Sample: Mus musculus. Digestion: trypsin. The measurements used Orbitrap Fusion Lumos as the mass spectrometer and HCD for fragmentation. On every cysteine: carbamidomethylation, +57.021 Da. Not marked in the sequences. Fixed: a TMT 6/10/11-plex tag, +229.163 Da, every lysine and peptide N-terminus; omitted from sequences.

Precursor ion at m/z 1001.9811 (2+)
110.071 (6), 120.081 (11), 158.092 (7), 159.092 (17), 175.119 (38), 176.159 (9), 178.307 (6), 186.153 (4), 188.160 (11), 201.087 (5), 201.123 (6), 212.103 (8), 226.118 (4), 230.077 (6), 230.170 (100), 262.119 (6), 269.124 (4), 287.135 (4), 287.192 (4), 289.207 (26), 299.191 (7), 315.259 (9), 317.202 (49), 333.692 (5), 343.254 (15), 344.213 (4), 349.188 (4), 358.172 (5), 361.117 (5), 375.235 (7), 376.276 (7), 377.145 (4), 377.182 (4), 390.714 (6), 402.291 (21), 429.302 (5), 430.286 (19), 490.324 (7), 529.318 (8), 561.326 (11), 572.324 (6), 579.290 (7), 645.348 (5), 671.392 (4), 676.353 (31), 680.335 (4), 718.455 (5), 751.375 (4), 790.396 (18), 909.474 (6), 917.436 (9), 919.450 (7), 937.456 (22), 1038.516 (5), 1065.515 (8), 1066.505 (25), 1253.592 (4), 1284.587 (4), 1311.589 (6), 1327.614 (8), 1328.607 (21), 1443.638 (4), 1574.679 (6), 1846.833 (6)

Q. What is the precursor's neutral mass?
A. 2001.948 Da = 2 × (m/z − 1.00728).

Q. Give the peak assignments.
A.
120.081  imm F
158.092  y1-NH3
159.092  imm W
175.119  y1
201.087  internal AE
230.077  internal DN
230.170  tag ion
262.119  internal NF
287.135  y2-NH3
289.207  a1
317.202  b1
358.172  y3-NH3
361.117  internal MDN
377.145  internal DNF
377.182  internal ATGF
402.291  a2
430.286  b2
561.326  b3
579.290  y5
676.353  b4
680.335  y6
751.375  y7
790.396  b5
909.474  a6
919.450  b6-H2O
937.456  b6
1038.516  a7
1066.505  b7
1327.614  y11

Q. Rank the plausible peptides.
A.
1. SIMDNFEWATGFAER (confidence 99%)

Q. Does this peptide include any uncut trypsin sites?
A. Missed sites: 0.

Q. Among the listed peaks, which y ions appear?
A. y1, y5, y6, y7 and y11.

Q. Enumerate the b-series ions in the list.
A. b1, b2, b3, b4, b5, b6 and b7.

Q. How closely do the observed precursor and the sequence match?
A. That is an error of +0.9 ppm, since the calculated m/z is 1001.9802.